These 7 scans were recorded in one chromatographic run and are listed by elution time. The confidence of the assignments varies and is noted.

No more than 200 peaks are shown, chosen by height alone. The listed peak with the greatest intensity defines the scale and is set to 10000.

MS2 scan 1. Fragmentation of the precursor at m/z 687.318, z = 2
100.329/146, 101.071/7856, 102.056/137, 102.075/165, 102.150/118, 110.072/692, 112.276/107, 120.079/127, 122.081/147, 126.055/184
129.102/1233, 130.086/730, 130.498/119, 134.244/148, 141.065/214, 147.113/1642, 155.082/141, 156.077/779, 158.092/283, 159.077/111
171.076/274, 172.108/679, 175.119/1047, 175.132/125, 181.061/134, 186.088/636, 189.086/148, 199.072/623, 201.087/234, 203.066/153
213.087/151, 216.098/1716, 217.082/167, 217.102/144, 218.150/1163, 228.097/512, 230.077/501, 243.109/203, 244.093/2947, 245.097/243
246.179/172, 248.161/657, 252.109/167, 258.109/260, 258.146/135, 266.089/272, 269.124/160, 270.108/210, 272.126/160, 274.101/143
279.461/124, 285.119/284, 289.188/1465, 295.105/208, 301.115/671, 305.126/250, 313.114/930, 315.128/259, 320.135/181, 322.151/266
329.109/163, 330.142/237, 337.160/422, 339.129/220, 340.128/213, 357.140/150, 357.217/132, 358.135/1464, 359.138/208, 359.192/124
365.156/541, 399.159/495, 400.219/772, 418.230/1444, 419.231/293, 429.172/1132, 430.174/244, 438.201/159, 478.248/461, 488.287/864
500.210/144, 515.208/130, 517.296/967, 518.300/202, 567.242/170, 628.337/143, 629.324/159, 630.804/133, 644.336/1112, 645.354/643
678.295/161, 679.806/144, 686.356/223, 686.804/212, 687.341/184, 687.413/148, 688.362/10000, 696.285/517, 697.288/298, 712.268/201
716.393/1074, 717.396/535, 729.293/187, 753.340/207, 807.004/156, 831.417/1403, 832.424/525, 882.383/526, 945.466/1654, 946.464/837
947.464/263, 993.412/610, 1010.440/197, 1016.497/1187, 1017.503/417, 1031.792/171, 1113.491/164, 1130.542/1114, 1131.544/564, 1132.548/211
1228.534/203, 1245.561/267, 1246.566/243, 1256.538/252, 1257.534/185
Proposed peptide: [+57.0215]-ADNANDAQVEAAK
Match probability: 0.85
Peaks accounted for:
- 101.071: a1
- 244.093: b2
- 216.098: a2
- 945.466: y9
- 147.113: y1
- 289.188: y3
- 358.135: b3
- 418.230: y4
- 831.417: y8
- 129.102: y1-H2O
- 1016.497: y10
- 218.150: y2
- 429.172: b4
- 1130.542: y11
- 716.393: y7
- 517.296: y5
- 946.464: y9 isotope
- 400.219: y4-H2O
- 130.086: y1-NH3
- 301.115: internal DNA
- 645.354: y6
- 186.088: internal NA
- 1131.544: y11 isotope
- 717.396: y7 isotope
- 832.424: y8 isotope
- 230.077: internal DN
- 1017.503: y10 isotope
- 419.231: y4 isotope
- 158.092: internal NA-CO
- 1245.561: y12
- 947.464: y9 2nd isotope
- 315.128: internal DAQ
- 430.174: b4 isotope
- 245.097: b2 isotope
- 1246.566: y12 isotope
- 330.142: a3
- 201.087: internal EA
- 340.128: b3-H2O
- 1132.548: y11 2nd isotope
- 359.138: b3 isotope
- 1228.534: y12-NH3
- 518.300: y5 isotope
- 102.075: a1 isotope
- 272.126: internal EAA
- 217.102: a2 isotope
- 628.337: y6-NH3
- 102.056: immonium E

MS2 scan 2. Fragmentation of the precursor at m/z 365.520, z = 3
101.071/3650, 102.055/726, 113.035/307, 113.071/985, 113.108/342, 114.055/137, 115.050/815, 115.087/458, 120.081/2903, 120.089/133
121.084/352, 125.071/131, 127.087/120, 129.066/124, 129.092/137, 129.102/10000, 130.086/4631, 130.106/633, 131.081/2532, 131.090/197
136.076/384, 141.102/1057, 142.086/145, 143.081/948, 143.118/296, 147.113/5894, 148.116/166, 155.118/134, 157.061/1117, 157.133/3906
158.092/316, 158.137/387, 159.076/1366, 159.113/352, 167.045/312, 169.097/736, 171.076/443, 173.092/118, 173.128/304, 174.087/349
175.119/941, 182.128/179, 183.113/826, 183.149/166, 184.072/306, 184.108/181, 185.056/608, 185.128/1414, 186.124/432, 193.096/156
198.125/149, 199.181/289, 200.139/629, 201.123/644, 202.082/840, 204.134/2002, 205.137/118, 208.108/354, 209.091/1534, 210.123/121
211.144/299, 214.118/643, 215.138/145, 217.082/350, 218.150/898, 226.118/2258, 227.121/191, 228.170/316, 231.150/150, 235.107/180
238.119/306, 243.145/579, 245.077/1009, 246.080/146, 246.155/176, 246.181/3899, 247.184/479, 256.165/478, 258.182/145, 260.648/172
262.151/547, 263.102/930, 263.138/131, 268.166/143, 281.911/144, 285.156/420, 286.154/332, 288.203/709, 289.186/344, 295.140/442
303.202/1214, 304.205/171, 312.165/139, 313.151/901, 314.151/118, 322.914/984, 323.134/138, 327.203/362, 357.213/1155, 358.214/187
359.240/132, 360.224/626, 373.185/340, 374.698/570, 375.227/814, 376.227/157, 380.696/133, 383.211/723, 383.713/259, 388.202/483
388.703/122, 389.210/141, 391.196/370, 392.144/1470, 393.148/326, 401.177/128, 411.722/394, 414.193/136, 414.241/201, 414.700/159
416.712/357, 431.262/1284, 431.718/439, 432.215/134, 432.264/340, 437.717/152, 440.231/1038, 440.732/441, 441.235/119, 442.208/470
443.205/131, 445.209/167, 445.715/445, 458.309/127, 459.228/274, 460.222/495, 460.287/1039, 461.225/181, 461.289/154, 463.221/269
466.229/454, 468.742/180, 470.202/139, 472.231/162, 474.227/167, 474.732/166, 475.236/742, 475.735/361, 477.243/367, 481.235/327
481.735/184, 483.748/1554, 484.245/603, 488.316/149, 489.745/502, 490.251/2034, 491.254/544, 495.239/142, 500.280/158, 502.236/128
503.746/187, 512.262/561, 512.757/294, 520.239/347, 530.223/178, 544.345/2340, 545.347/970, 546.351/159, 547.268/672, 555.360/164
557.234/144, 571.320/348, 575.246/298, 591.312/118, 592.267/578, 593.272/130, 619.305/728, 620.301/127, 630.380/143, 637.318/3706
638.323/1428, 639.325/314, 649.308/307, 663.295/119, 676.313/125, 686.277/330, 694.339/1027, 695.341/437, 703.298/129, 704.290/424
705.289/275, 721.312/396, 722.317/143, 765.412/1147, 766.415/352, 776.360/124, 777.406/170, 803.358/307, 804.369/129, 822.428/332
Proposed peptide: [+57.0215]-ASNKFDEVK
Match probability: 0.75
Peaks accounted for:
- 129.102: y1-H2O
- 147.113: y1
- 130.086: y1-NH3
- 246.181: y2
- 637.318: y5
- 101.071: a1
- 120.081: immonium F
- 490.251: y4
- 483.748: y8^2
- 392.144: internal FDE
- 638.323: y5 isotope
- 357.213: y3-H2O
- 765.412: y6
- 440.231: y7^2
- 375.227: y3
- 475.236: y8-NH3^2
- 619.305: y5-H2O
- 102.055: immonium E
- 383.211: y6^2
- 130.106: y1-H2O isotope
- 484.245: y8^2 isotope
- 374.698: y6-NH3^2
- 491.254: y4 isotope
- 247.184: y2 isotope
- 440.732: y7^2 isotope
- 431.718: y7-NH3^2
- 391.196: internal KFD
- 477.243: internal SNKF
- 475.735: y8-NH3^2 isotope
- 766.415: y6 isotope
- 121.084: immonium F isotope
- 520.239: internal KFDE
- 393.148: internal FDE isotope
- 228.170: y2-H2O
- 639.325: y5 2nd isotope
- 383.713: y6^2 isotope
- 131.090: y1-NH3 isotope
- 358.214: y3-H2O isotope
- 148.116: y1 isotope
- 376.227: y3 isotope
- 703.298: b6-NH3
- 129.066: b1
- 441.235: y7^2 2nd isotope

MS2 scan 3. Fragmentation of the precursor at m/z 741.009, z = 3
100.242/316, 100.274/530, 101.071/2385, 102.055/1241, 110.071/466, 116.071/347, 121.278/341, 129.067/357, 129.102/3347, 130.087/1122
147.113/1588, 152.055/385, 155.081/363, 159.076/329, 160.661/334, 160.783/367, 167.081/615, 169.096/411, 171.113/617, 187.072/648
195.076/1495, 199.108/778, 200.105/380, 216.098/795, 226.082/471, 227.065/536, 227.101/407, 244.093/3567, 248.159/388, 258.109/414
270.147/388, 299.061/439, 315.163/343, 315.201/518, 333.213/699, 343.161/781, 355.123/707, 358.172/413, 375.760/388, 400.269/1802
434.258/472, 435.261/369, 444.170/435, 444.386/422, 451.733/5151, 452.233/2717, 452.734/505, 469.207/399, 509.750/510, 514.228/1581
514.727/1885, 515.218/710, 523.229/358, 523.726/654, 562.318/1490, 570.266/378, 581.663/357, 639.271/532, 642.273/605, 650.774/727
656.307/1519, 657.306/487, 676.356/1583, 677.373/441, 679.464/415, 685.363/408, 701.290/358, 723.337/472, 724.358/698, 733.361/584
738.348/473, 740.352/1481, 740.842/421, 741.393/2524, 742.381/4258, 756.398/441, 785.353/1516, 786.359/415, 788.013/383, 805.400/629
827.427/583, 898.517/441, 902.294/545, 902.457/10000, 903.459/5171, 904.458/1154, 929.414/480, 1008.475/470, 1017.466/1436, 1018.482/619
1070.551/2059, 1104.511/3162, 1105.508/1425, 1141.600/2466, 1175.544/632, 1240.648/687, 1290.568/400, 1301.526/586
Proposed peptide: QM[+15.9949]KPTAEQDASDPENQTSVK selected as M+1
Match probability: 0.95
Peaks accounted for:
- 902.457: y8
- 903.459: y8 isotope
- 451.733: y8^2
- 244.093: internal QD
- 129.102: y1-H2O
- 1104.511: y10
- 452.233: y8^2 isotope
- 101.071: a1
- 514.727: b9-NH3^2
- 147.113: y1
- 676.356: y6
- 514.228: b9-H2O^2
- 656.307: b6-NH3
- 785.353: b7-NH3
- 562.318: y5
- 1017.466: y9
- 1105.508: y10 isotope
- 102.055: immonium E
- 904.458: y8 2nd isotope
- 130.087: y1-NH3
- 216.098: internal QD-CO
- 199.108: internal PT
- 650.774: b12-H2O^2
- 333.213: y3
- 523.726: b9^2 isotope
- 187.072: internal DA
- 1175.544: y11
- 805.400: y7
- 171.113: internal PT-CO
- 642.273: internal PTAEQD
- 1301.526: b12-NH3
- 315.201: y3-H2O
- 452.734: y8^2 2nd isotope
- 657.306: b6-NH3 isotope
- 434.258: y4
- 444.170: internal AEQD
- 786.359: b7-NH3 isotope
- 258.109: internal EQ
- 227.101: internal PE
- 1290.568: y12
- 523.229: b9^2
- 159.076: internal AS

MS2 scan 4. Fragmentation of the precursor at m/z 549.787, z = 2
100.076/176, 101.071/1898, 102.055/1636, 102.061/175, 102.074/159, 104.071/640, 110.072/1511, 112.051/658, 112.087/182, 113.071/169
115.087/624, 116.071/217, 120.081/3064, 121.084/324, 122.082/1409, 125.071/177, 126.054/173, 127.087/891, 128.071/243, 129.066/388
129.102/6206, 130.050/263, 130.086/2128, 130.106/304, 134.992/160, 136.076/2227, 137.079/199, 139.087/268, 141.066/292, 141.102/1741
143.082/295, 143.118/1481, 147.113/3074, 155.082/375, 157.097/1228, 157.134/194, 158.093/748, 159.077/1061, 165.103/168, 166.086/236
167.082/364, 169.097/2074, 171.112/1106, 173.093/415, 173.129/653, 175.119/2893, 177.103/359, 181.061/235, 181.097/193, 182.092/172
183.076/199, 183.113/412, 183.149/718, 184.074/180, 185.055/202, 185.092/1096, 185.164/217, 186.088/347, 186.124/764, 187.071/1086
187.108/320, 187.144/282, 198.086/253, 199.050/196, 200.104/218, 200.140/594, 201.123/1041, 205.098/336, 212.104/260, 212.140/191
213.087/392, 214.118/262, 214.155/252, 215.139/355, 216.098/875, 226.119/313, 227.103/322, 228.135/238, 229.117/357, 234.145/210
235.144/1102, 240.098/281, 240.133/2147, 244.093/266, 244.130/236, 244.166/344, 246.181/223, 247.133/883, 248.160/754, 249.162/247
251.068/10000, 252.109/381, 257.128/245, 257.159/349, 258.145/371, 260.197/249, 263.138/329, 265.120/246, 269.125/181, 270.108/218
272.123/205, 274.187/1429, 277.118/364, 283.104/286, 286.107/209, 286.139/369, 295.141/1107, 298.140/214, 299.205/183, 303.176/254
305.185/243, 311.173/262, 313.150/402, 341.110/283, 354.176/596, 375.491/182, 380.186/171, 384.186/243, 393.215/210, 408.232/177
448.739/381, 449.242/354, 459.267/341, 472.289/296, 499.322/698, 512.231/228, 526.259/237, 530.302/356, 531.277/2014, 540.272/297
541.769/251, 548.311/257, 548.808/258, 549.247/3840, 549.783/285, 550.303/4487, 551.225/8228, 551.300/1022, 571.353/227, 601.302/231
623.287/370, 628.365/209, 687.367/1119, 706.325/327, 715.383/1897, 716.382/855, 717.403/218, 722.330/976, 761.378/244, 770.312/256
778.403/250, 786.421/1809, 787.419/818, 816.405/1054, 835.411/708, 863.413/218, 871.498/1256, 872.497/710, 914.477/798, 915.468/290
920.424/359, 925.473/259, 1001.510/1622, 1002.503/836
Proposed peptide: PSQAGQAGVQR
Match probability: 0.99
Peaks accounted for:
- 175.119: y1
- 101.071: immonium Q
- 715.383: y7
- 786.421: y8
- 1001.510: y10
- 157.097: a2
- 295.141: b3-H2O
- 185.092: b2
- 716.382: y7 isotope
- 787.419: y8 isotope
- 914.477: y9
- 158.093: y1-NH3
- 313.150: b3
- 167.082: b2-H2O
- 530.302: y5
- 459.267: y4
- 549.783: parent^2
- 303.176: y2
- 384.186: b4
- 112.087: immonium R-NH3
- 102.074: immonium Q isotope

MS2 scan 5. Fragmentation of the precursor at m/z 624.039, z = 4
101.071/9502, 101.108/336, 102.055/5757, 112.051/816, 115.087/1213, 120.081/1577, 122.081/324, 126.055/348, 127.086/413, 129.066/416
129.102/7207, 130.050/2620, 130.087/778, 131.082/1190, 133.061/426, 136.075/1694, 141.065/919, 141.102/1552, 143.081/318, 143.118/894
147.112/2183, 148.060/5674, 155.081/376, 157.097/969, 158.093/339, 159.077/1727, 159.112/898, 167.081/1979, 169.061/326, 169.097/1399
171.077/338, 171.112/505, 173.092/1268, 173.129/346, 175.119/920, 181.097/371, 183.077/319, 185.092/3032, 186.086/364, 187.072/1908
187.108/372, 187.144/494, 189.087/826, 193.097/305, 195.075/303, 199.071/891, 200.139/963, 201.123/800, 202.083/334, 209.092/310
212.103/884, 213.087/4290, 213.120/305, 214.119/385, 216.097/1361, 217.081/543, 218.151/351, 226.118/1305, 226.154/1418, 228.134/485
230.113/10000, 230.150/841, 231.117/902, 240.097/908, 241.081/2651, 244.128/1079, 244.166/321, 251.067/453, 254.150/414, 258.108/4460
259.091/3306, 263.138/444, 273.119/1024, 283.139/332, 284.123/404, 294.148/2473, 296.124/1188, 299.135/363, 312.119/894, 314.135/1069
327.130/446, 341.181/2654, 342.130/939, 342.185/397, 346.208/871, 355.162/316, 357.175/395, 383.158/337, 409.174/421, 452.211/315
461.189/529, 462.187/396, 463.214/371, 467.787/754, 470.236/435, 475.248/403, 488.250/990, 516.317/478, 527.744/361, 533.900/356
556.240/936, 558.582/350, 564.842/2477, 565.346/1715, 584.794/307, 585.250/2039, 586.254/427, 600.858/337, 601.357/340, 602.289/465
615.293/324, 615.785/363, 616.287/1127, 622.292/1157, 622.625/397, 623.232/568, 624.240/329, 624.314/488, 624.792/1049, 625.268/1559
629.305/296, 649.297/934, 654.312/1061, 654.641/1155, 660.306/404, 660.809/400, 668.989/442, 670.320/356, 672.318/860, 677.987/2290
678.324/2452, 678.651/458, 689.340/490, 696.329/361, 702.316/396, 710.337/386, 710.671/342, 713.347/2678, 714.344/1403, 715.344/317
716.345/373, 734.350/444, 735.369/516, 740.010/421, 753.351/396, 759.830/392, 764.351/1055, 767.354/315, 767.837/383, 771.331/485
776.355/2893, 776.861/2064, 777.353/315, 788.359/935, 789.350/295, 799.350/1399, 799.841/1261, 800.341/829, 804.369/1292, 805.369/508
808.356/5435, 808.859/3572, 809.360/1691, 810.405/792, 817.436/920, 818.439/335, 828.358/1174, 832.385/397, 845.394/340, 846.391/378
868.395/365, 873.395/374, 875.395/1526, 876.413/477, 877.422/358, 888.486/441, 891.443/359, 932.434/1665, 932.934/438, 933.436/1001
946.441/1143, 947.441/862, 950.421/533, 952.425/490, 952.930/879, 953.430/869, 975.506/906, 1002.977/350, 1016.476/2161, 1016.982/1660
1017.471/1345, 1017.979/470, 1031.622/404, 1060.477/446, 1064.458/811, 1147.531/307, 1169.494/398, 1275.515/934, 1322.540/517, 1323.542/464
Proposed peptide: KPDKEDPDEDKPKPDEPAPSEE selected as M+1
Match probability: 0.99
Peaks accounted for:
- 102.055: immonium E
- 148.060: y1
- 259.091: y2-H2O
- 713.347: b6
- 341.181: b3
- 130.050: y1-H2O
- 678.324: b18^3 isotope
- 677.987: b18^3
- 1016.476: b18^2
- 585.250: b10^2
- 932.434: b16^2
- 1016.982: b18^2 isotope
- 226.154: b2
- 714.344: b6 isotope
- 654.641: b17^3 isotope
- 654.312: b17^3
- 157.097: b4^3
- 649.297: b11^2
- 810.405: b7
- 461.189: y4
- 932.934: b16^2 isotope
- 1169.494: b10
- 342.185: b3 isotope
- 753.351: b13-NH3^2
- 357.175: b6^2
- 710.337: b19^3
- 463.214: b8^2
- 710.671: b19^3 isotope
- 101.108: a1
- 715.344: b6 2nd isotope

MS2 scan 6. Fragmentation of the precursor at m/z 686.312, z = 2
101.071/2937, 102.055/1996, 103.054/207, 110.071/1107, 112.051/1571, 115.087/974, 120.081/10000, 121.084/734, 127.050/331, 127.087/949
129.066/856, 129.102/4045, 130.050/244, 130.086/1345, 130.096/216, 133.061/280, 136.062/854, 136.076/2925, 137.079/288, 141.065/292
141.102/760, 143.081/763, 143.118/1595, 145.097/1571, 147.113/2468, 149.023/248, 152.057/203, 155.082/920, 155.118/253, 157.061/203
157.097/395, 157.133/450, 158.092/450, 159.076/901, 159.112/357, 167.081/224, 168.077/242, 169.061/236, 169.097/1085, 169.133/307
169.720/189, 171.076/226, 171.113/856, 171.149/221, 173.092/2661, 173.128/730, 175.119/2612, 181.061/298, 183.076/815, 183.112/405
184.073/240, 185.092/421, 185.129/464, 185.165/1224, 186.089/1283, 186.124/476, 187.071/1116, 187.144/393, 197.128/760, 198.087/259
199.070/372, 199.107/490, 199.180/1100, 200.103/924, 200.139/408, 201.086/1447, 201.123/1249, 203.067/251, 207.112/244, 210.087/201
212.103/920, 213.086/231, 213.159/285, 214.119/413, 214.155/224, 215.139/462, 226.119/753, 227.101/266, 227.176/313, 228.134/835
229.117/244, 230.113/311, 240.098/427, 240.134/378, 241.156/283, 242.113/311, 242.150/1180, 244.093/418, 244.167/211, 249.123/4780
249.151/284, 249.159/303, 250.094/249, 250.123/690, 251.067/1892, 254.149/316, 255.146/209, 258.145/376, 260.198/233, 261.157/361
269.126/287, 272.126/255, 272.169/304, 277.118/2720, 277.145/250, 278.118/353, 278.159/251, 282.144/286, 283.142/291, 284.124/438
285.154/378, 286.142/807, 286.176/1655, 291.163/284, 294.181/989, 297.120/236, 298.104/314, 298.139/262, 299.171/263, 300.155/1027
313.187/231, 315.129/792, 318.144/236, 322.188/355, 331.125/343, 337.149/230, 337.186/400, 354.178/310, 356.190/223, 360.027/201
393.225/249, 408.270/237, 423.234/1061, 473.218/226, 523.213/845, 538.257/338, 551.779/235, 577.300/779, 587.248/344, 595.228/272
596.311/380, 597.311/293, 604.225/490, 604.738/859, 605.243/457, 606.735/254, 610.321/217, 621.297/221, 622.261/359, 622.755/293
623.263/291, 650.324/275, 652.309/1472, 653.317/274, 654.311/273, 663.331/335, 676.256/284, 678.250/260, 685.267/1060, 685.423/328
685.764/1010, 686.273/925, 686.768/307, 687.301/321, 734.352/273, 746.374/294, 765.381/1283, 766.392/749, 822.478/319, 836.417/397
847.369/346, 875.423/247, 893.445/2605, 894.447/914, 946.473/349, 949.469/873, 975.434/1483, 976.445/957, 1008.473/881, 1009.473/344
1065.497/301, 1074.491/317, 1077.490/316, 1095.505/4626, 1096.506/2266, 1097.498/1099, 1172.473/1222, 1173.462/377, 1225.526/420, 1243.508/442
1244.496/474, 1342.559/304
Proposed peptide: FESDGALNN[+0.9840]TFR
Match probability: 0.90
Other possibilities: FESDGALN[+0.9840]NTFR (confidence 0.10)
Positional isomers that this scan does not fully resolve.
Peaks accounted for (best match):
- 120.081: immonium F
- 249.123: a2
- 1095.505: y10
- 277.118: b2
- 175.119: y1
- 893.445: y8
- 1096.506: y10 isotope
- 102.055: immonium E
- 652.309: y5
- 765.381: y6
- 242.150: internal GAL
- 423.234: y3
- 894.447: y8 isotope
- 1008.473: y9
- 766.392: y6 isotope
- 121.084: immonium F isotope
- 158.092: y1-NH3
- 244.093: internal DGA
- 836.417: y7
- 322.188: y2
- 278.118: b2 isotope
- 1009.473: y9 isotope
- 331.125: internal NN[+0.9840]T
- 538.257: y4
- 1077.490: y10-H2O
- 653.317: y5 isotope
- 299.171: internal ALN
- 875.423: y8-H2O
- 356.190: internal GALN

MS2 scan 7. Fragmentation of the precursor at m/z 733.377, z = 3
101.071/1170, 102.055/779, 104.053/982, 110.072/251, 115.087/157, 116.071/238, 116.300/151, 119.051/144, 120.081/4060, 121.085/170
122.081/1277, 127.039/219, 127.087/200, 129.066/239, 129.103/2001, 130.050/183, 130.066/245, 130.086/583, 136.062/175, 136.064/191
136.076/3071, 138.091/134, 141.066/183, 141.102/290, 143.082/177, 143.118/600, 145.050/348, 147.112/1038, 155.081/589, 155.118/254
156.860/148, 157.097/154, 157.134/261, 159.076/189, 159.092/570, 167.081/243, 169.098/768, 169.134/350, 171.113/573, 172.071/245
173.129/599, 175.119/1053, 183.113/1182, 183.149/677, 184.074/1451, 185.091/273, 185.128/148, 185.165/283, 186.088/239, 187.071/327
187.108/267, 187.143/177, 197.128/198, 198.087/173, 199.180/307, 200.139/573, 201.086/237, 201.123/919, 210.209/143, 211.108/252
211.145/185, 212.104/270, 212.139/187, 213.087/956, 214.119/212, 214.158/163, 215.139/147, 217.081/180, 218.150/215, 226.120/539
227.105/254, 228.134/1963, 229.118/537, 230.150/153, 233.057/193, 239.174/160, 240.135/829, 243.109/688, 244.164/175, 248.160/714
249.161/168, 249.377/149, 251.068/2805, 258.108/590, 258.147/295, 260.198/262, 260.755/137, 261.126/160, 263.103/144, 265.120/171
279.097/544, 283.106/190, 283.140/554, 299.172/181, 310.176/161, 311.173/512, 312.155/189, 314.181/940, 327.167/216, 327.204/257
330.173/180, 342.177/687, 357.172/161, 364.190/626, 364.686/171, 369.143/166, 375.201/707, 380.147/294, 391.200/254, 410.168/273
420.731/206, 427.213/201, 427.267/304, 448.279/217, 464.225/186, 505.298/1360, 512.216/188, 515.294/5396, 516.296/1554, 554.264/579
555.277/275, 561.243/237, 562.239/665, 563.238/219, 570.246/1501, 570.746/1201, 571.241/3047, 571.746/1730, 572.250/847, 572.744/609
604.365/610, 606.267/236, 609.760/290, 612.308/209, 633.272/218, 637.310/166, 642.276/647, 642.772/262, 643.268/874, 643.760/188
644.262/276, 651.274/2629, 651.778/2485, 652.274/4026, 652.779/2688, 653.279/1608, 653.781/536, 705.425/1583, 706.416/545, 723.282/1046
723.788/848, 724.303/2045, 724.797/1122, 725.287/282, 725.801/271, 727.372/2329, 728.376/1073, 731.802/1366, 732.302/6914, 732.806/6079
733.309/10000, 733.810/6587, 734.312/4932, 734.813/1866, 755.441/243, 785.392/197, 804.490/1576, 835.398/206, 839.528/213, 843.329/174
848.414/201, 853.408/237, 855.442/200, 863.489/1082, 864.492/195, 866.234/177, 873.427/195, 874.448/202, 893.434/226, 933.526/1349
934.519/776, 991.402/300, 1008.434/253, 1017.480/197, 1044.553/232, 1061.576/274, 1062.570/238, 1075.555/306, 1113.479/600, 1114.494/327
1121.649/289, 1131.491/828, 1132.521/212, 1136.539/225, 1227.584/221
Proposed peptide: QPVTYYTYDLLLPDPAATR selected as M+1
Match probability: 0.40
Peaks accounted for:
- 515.294: y5
- 136.076: immonium Y
- 727.372: y7
- 516.296: y5 isotope
- 101.071: a1
- 728.376: y7 isotope
- 175.119: y1
- 1131.491: b9
- 364.190: y7^2
- 1113.479: b9-H2O
- 226.120: b2
- 258.147: y5^2
- 853.408: b7
- 612.308: y6-H2O
- 420.731: y8^2
- 835.398: b7-H2O
- 330.173: y3-NH3

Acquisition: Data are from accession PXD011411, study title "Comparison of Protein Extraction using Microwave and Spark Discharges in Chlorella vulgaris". The origin of the sample is Chlorella vulgaris. Recorded for this sample: material: whole cells; treatment: spark discharge; extract: pellet; time: directly processed. Digest: trypsin. MS/MS on Q Exactive, fragmentation by HCD.